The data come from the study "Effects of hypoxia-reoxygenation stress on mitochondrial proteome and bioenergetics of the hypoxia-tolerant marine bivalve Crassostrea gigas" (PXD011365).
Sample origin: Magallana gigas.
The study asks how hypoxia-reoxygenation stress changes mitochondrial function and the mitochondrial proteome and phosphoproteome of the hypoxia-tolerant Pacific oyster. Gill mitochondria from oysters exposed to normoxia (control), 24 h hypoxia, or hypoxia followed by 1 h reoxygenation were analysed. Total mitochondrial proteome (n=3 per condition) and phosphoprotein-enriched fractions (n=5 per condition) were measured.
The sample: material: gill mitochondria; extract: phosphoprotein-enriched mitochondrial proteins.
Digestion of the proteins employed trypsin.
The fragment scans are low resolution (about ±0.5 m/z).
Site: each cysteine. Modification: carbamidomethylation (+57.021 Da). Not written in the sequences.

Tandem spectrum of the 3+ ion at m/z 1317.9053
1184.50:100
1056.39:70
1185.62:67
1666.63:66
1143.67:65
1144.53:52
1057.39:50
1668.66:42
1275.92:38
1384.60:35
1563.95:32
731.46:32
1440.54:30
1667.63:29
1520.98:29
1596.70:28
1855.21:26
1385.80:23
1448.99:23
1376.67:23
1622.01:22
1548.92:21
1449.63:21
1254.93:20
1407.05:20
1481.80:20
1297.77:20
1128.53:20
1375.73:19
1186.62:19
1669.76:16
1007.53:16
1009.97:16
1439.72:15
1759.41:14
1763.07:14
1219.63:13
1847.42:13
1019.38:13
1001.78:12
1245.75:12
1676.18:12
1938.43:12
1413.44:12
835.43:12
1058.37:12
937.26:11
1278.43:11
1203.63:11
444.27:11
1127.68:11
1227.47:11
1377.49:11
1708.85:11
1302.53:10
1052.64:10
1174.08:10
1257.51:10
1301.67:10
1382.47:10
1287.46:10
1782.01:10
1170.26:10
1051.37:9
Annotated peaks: b19-H2O^2+ at 1009.97, b19^2+ at 1019.38, y21^2+ at 1051.37, y10 at 1056.39, y10 iso1 at 1057.39, y23^2+ at 1143.67, y12 at 1184.50, y12 iso1 at 1185.62, b24-H2O^2+ or b24-NH3^2+ at 1275.92, b11-NH3 at 1278.43, b26-H2O^2+ at 1375.73, y14 at 1384.60, y28^2+ at 1407.05, b27^2+ at 1413.44, b28-H2O^2+ at 1439.72, b28^2+ at 1448.99, y31^2+ at 1563.95, b15 at 1666.63, b15 iso1 at 1667.63, b36^2+ at 1855.21
Putative peptide: MFEESSDSPERGENAPSSVGTEDESIGAPTADNEANPK [0.90]
PTMs: none
Mass error: +1.7 ppm
Bonds covered: 10 of 37
From protein: LIM domain and actin-binding protein 1 (CGI_10012729, K1QT91)
Protein positions: 1247-1284